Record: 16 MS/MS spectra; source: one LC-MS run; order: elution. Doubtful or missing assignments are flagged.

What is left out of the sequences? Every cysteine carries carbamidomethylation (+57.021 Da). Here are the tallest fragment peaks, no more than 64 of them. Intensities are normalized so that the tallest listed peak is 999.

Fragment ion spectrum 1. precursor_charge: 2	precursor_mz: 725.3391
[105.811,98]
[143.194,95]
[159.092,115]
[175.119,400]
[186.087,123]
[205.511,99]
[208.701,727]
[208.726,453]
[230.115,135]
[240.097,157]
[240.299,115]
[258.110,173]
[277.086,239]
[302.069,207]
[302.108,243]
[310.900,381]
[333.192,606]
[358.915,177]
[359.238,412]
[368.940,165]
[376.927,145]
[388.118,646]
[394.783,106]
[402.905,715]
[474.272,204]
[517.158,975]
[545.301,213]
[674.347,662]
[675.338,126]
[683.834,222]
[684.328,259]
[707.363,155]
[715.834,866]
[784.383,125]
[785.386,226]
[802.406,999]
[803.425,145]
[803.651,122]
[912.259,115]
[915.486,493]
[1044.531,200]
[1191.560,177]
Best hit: QEM(ox)EIQEADLAR isolated at M+1
ID confidence: 0.99
PTMs: oxidation on M3
Explained intensity: 56%
Order not fixed by the main ion series: Q1-E2, L10-A11
Interpreted peaks: 175.119: y1+, 359.238: y3+, 474.272: y4+, 545.301: y5+, 674.347: y6+, 802.406: y7+, 915.486: y8+, 1044.531: y9+, 1191.560: y10+, 258.110: b2+, 784.383: y7-H2O+, 785.386: y7-NH3+, 240.097: b2-H2O+, 388.118: b3-NH3+, 517.158: b4-NH3+, 230.115: a2+, 715.834: parent-H2O++, 277.086: int EM(ox)

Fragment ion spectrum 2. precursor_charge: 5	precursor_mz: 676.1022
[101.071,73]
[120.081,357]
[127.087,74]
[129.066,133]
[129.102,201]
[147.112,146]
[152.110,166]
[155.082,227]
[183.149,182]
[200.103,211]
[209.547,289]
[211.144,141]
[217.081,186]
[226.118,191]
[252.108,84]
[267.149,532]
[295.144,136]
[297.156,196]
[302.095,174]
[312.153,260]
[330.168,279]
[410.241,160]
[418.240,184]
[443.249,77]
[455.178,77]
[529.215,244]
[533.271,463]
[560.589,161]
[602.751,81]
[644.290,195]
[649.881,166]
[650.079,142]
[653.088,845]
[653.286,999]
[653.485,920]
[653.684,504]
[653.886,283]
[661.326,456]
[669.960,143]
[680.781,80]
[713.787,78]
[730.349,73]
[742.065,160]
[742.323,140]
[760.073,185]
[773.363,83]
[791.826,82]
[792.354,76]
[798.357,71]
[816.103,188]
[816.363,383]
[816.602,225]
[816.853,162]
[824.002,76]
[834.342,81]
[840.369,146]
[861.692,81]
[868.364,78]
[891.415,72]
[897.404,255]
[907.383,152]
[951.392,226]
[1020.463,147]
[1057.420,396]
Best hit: IPGAAIDQNCHQMGSDTDRDEMGTLQDDRK isolated at M+2
ID confidence: 0.80
Next best: IPGAAIDQN(deam)CHQMGSDTDRDEMGTLQDDRK isolated at M+1 [0.05]
The extra dalton could be deamidation or an isotope peak.
Protein's organism: Arabidopsis thaliana
Interpreted peaks under the best match: 147.112: y1+, 152.110: y2++, 418.240: y3+, 533.271: y4+, 661.326: y5+, 560.589: y14+++, 951.392: y24+++, 653.088: y29^5, 211.144: b2+, 410.241: b5+, 129.102: y1-H2O+, 644.290: y5-NH3+, 183.149: a2+, 101.071: Imm-Q, 653.286: y29^5 isotope, 653.485: y29^5 2nd isotope, 653.684: y29^5 3rd isotope

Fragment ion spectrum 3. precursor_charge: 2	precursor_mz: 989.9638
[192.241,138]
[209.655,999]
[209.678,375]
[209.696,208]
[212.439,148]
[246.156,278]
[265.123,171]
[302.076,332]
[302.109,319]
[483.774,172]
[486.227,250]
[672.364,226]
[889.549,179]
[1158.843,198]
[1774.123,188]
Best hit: KAGNDATDAEGFELSPEAR isolated at M+1
ID confidence: 0.60
Interpreted peaks: 246.156: y2+, 672.364: y6+, 486.227: b5+

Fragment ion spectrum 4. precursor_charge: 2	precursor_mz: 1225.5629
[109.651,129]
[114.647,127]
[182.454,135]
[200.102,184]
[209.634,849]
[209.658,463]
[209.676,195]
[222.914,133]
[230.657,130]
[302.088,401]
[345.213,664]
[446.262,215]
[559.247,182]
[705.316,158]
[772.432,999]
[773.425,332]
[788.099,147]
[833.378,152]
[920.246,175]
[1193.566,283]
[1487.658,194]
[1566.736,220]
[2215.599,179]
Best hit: AQETFQQQYMEYEPTGATPTK isolated at M+2
ID confidence: 0.90
PTMs: none
Explained intensity: 46%
Order not fixed by the main ion series: A1-Q2, E3-Q6, Y9-M10, E11-E13, P14-A17, P19-K21
Interpreted peaks: 345.213: y3+, 446.262: y4+, 772.432: y8+, 1193.566: y11+, 1487.658: y13+, 200.102: b2+, 705.316: b6+, 833.378: b7+, 559.247: b5-H2O+

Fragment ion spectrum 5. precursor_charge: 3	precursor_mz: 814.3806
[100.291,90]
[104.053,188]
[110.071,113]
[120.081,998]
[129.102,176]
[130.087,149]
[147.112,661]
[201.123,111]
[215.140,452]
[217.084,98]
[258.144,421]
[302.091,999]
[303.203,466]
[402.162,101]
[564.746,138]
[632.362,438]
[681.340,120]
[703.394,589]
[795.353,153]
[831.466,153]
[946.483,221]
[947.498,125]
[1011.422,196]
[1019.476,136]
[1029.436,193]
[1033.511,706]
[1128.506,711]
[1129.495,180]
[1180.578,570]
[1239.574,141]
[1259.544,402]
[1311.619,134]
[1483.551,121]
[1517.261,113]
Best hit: EICSSHVSEVMFSDQAETVGVK isolated at M+2
ID confidence: 0.90
PTMs: only the fixed ones
Explained intensity: 81%
Order not fixed by the main ion series: E1-E9, E17-V19, G20-V21
Interpreted peaks: 147.112: y1+, 303.203: y3+, 632.362: y6+, 703.394: y7+, 831.466: y8+, 946.483: y9+, 1033.511: y10+, 1180.578: y11+, 1311.619: y12+, 1029.436: b9+, 1128.506: b10+, 564.746: b10++, 1259.544: b11+, 129.102: y1-H2O+, 130.087: y1-NH3+, 795.353: b7-H2O+, 1011.422: b9-H2O+, 215.140: a2+, 201.123: int TV, 217.084: int SE, 258.144: int TVG, 402.162: int SDQA, 104.053: Imm-M, 110.071: Imm-H, 120.081: Imm-F

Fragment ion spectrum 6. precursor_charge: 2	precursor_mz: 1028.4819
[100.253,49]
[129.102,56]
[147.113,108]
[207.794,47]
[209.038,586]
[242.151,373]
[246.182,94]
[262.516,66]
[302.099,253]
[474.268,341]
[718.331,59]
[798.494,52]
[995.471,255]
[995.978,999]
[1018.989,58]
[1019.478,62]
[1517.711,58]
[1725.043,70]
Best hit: GALLDTEFAM(ox)RDEDNNVK isolated at M+2
ID confidence: 0.90
PTMs: oxidation on M10
Explained intensity: 27%
Order not fixed by the main ion series: G1-L3, L4-D14
Interpreted peaks: 147.113: y1+, 246.182: y2+, 474.268: y4+, 242.151: b3+, 129.102: y1-H2O+

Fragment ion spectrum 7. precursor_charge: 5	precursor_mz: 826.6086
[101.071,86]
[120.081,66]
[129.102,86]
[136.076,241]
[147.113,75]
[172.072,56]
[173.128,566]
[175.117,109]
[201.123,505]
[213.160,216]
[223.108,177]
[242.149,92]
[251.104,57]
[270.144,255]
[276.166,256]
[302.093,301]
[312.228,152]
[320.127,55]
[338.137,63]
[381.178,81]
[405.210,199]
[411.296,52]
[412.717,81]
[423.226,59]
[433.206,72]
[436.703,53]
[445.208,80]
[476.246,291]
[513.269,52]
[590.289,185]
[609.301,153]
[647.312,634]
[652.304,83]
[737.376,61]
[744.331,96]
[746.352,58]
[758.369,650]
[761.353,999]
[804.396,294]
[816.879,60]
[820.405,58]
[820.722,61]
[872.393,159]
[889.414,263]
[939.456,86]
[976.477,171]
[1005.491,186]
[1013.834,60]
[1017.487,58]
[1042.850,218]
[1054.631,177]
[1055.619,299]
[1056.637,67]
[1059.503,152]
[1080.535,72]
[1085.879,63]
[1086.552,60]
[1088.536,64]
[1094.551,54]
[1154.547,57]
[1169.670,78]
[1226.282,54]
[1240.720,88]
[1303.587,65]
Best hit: LSSYSLNSVSAHFLSEQKEDVHHSIITDLQNGNAETR isolated at M+2
ID confidence: 0.80
Next best: LSSYSLN(deam)SVSAHFLSEQKEDVHHSIITDLQNGNAETR isolated at M+1 [0.05]
The extra dalton could be deamidation or an isotope peak.
Interpreted peaks under the best match: 175.117: y1+, 276.166: y2+, 405.210: y3+, 476.246: y4+, 590.289: y5+, 647.312: y6+, 761.353: y7+, 381.178: y7++, 889.414: y8+, 445.208: y8++, 1059.503: y28+++, 1226.282: y33+++, 201.123: b2+, 820.405: b22+++, 744.331: y7-NH3+, 872.393: y8-NH3+, 436.703: y8-NH3++, 270.144: b3-H2O+, 433.206: b4-H2O+, 173.128: a2+, 172.072: int NG, 223.108: int SY-CO, 242.149: int LQ, 251.104: int SY, 338.137: int SSY, 101.071: Imm-Q, 120.081: Imm-F, 136.076: Imm-Y

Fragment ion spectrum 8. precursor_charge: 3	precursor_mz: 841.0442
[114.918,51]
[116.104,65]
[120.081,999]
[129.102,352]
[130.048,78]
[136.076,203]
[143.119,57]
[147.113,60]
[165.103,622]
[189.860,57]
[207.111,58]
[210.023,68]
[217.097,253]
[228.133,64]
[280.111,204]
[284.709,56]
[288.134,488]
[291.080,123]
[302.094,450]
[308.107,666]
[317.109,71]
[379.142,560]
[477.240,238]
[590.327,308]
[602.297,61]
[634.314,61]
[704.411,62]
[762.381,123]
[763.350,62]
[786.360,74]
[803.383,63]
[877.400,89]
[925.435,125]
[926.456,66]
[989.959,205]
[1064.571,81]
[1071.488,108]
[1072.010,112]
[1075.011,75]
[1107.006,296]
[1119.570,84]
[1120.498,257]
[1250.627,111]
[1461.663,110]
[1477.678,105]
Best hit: FCAYEMLKPM(ox)IGGEDGDIGTSGR isolated at M+1
ID confidence: 0.60
Next best: FCAYEM(ox)LKPMIGGEDGDIGTSGR isolated at M+1 [0.35]
The site of the modification is ambiguous.
Protein's organism: Arabidopsis thaliana
Interpreted peaks under the best match: 477.240: y5+, 590.327: y6+, 762.381: y8+, 877.400: y9+, 1120.498: y12+, 1477.678: y15+, 803.383: y16++, 925.435: y18++, 989.959: y19++, 1071.488: y20++, 1107.006: y21++, 308.107: b2+, 379.142: b3+, 1075.011: y21-CH4SO++, 280.111: a2+, 228.133: int IGG, 120.081: Imm-F, 136.076: Imm-Y

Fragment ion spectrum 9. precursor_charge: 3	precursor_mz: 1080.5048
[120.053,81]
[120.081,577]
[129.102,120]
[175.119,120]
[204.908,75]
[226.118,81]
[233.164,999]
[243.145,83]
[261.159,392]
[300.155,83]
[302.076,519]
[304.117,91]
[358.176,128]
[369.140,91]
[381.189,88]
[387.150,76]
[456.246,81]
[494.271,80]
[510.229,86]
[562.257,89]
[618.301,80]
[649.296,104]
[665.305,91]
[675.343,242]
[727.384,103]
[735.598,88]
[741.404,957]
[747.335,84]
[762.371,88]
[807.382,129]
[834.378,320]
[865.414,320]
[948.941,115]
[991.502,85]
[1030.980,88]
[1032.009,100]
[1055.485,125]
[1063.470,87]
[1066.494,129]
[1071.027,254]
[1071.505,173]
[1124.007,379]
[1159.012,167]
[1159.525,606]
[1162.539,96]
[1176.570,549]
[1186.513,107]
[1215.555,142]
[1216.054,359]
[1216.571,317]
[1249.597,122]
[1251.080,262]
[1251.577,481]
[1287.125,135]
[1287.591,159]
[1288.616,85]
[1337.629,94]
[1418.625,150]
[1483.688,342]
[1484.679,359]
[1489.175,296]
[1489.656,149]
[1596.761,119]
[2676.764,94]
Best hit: FISDTTAAIADAYN(deam)QTDSEFLKSENSQNR isolated at M+2
ID confidence: 0.60
Next best: FISDTTAAIADAYNQTDSEFLKSENSQNR isolated at M+3 [0.20]; FISDTTAAIADAYNQ(deam)TDSEFLKSENSQNR isolated at M+2 [0.10]
The extra dalton could be deamidation or an isotope peak.
Interpreted peaks under the best match: 175.119: y1+, 618.301: y5+, 747.335: y6+, 834.378: y7+, 1030.980: y17++, 1066.494: y18++, 1124.007: y19++, 1159.525: y20++, 1216.054: y21++, 1251.577: y22++, 1337.629: y24++, 1489.175: y27++, 261.159: b2+, 665.305: b6+, 807.382: b8+, 991.502: b10+, 243.145: b2-H2O+, 233.164: a2+, 300.155: int IAD, 304.117: int SDT, 120.081: Imm-F

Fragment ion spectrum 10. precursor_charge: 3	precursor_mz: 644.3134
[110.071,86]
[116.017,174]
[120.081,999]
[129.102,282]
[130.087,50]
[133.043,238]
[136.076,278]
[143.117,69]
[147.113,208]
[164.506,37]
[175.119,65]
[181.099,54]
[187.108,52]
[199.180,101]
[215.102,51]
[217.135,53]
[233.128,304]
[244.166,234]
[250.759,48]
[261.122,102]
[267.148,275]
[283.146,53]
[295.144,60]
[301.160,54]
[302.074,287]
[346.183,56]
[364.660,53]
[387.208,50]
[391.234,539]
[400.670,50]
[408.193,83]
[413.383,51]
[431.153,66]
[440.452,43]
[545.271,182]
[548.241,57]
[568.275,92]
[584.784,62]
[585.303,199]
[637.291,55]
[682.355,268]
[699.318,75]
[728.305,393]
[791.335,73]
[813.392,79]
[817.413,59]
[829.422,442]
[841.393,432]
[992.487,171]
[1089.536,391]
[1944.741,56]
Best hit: KFEYCLPYFYQPFK isolated at M+1
ID confidence: 0.99
PTMs: only the fixed ones
Explained intensity: 67%
Order not fixed by the main ion series: K1-Y4, Y10-Q11, P12-F13
Interpreted peaks: 147.113: y1+, 391.234: y3+, 682.355: y5+, 829.422: y6+, 992.487: y7+, 1089.536: y8+, 545.271: y8++, 568.275: b4+, 728.305: b5+, 364.660: b5++, 841.393: b6+, 129.102: y1-H2O+, 130.087: y1-NH3+, 813.392: a6+, 233.128: int PY-CO, 261.122: int PY, 408.193: int PYF, 120.081: Imm-F, 133.043: Imm-C(cam), 136.076: Imm-Y

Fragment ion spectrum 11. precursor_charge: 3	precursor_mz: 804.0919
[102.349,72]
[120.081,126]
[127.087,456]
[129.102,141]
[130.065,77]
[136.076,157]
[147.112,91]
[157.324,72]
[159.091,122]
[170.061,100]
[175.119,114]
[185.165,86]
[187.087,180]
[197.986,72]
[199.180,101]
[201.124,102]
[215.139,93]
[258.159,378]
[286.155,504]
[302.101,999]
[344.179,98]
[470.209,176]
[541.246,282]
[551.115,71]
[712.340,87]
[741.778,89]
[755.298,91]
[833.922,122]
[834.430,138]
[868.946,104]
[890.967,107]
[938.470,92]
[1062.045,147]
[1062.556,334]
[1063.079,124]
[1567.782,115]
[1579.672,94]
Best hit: VWETLLVDLNTKENLVACYK isolated at M+2
ID confidence: 0.90
PTMs: only the fixed ones
Explained intensity: 39%
Order not fixed by the main ion series: V1-W2, E3-L6, D8-V16, C18-Y19
Interpreted peaks: 147.112: y1+, 470.209: y3+, 541.246: y4+, 1567.782: y13+, 833.922: y14++, 1062.045: y18++, 286.155: b2+, 129.102: y1-H2O+, 258.159: a2+, 344.179: int ETL, 136.076: Imm-Y, 159.091: Imm-W, 834.430: y14++ isotope

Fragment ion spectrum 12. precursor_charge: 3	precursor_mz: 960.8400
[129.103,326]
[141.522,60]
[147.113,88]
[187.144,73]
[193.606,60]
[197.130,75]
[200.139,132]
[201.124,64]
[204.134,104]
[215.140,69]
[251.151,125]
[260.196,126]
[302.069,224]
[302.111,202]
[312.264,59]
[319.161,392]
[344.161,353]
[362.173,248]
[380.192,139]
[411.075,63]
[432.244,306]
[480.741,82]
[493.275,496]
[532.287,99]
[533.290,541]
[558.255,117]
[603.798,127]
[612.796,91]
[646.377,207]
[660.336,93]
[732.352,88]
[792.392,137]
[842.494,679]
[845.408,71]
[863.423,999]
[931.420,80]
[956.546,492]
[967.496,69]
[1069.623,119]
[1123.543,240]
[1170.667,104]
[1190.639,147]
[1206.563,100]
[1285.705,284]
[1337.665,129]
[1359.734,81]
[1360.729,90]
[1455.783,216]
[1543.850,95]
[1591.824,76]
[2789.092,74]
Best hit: HIEIPSDAPYTLSGLDTLNPVLTIDGK isolated at M+1
ID confidence: 0.99
PTMs: none
Explained intensity: 81%
Order not fixed by the main ion series: H1-I2, P5-D7, G14-L15, P20-V21
Interpreted peaks: 147.113: y1+, 204.134: y2+, 319.161: y3+, 432.244: y4+, 533.290: y5+, 646.377: y6+, 842.494: y8+, 956.546: y9+, 1069.623: y10+, 1170.667: y11+, 1285.705: y12+, 1455.783: y14+, 251.151: b2+, 380.192: b3+, 493.275: b4+, 792.392: b7+, 863.423: b8+, 480.741: b9++, 1123.543: b10+, 612.796: b11++, 1337.665: b12+, 129.103: y1-H2O+, 845.408: b8-H2O+, 1206.563: b11-H2O+, 603.798: b11-H2O++, 660.336: b12-H2O++, 732.352: b14-H2O++, 187.144: int TL-CO, 197.130: int PV, 201.124: int LS, 215.140: int TL, 344.161: int PYT-H2O, 362.173: int PYT

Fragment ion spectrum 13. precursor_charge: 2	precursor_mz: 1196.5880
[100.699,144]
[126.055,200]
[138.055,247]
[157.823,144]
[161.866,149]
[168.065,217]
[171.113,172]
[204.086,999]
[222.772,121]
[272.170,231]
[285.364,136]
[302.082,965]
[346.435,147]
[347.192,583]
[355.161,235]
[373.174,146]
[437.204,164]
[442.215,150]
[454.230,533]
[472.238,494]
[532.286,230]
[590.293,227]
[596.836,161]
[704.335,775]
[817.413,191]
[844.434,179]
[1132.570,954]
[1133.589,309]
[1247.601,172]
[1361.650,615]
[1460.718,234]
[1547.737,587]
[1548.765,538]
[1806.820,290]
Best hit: GIDSVICVSVNDPFAINGWAEK isolated at M+1
ID confidence: 0.99
PTMs: only the fixed ones
Explained intensity: 55%
Order not fixed by the main ion series: G1-I2, D3-S4, C7-V8, P13-A15, G18-W19, A20-K22
Interpreted peaks: 347.192: y3+, 590.293: y5+, 704.335: y6+, 817.413: y7+, 1132.570: y10+, 1247.601: y11+, 1361.650: y12+, 1460.718: y13+, 1547.737: y14+, 1806.820: y16+, 171.113: b2+, 373.174: b4+, 472.238: b5+, 844.434: b8+, 355.161: b4-H2O+, 454.230: b5-H2O+

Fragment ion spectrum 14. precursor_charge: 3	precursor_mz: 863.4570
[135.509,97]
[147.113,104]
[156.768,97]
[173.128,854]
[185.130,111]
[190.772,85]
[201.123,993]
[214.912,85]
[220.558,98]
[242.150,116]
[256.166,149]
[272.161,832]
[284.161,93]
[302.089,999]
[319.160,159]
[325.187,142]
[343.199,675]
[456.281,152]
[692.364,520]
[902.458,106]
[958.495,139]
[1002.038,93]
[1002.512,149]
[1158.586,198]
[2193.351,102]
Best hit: SLAALQSLTSLETLSLEHPYLGDK isolated at M+2
ID confidence: 0.55
Next best: SLAALQ(deam)SLTSLETLSLEHPYLGDK isolated at M+1 [0.35]
The extra dalton could be deamidation or an isotope peak.
Interpreted peaks under the best match: 147.113: y1+, 319.160: y3+, 692.364: y6+, 1158.586: y10+, 958.495: y17++, 201.123: b2+, 272.161: b3+, 343.199: b4+, 456.281: b5+, 325.187: b4-H2O+, 173.128: a2+, 185.130: int LA, 242.150: int LQ, 256.166: int LAA

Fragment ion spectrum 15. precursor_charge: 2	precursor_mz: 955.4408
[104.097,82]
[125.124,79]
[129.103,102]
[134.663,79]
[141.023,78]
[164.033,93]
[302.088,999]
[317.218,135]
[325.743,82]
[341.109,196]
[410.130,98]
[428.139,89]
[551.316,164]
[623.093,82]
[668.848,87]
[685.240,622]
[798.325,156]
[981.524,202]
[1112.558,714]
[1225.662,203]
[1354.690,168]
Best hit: EN(-nh3)GGSQEIMSTLEAYGIK
ID confidence: 0.35
Interpreted peaks: 317.218: y3+, 551.316: y5+, 981.524: y9+, 1112.558: y10+, 1225.662: y11+, 1354.690: y12+, 341.109: b4+, 428.139: b5+, 685.240: b7+, 798.325: b8+, 129.103: y1-H2O+, 668.848: y12-H2O++, 410.130: b5-H2O+

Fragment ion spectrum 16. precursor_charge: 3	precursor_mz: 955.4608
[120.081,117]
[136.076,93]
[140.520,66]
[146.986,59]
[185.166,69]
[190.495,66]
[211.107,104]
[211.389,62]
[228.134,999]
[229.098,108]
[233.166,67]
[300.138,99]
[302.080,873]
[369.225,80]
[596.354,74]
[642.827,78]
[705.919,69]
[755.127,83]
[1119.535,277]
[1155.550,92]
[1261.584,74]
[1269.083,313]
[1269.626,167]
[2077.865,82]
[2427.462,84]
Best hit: INVPMAPEVGLYLDECFFTSYNKR isolated at M+1
ID confidence: 0.60
Interpreted peaks: 1119.535: y18++, 1269.083: y21++, 228.134: b2+, 211.107: b2-NH3+, 229.098: int PM, 300.138: int PMA, 120.081: Imm-F, 136.076: Imm-Y

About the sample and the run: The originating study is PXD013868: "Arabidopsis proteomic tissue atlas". Derived from Arabidopsis thaliana. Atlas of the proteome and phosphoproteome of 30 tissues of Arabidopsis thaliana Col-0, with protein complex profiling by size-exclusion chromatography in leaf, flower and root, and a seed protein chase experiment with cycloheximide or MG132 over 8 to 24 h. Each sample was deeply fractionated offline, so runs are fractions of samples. Proteolysis was carried out with trypsin. Precursors were fragmented using HCD; instrument: Q Exactive HF.